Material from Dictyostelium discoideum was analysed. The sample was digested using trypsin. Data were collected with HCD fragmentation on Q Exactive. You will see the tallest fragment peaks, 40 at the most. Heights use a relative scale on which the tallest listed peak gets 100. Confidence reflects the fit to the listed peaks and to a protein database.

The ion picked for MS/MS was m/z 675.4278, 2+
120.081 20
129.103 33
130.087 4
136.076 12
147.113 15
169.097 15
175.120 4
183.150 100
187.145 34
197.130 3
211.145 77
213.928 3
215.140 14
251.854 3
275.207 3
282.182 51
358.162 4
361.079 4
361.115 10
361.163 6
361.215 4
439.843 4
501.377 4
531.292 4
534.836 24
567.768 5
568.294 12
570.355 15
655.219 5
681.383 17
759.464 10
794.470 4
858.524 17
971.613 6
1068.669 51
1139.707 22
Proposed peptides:
1. PLAPIVEELLKK (99%)
Mods: none; Formula: C64H112N14O17; From protein: Major vault protein beta (mvpB, P54659); Position in protein: 427-438; Neutral mass: 1348.841 Da; Residues the ladder does not order: P1-L2
Peak annotations: y1-H2O 129.103 | y1-NH3 130.087 | y1 147.113 | internal AP 169.097 | a2 183.150 | b2 211.145 | y2 275.207 | b3 282.182 | internal VEE 358.162 | y4 501.377 | y9++ 534.836 | y10++ 570.355 | internal PIVEEL 681.383 | y6 759.464 | y7 858.524 | y8 971.613 | y9 1068.669 | y10 1139.707